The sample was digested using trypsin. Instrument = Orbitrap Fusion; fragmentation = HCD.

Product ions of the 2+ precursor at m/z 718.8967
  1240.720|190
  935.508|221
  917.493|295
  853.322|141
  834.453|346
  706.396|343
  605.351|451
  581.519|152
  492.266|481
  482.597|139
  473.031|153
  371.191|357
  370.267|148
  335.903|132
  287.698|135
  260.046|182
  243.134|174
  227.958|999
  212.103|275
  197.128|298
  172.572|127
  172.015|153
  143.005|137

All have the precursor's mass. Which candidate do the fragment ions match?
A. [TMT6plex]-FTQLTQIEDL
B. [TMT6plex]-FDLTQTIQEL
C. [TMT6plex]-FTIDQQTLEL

B
Looking at matched b and y ions, we get 0 for A, 5 for B and 2 for C.

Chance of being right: 99%
Fragment ions:
  243.134 y2-H2O
  371.191 y3-H2O
  492.266 b2
  605.351 b3
  706.396 b4
  834.453 b5
  917.493 b6-H2O
  935.508 b6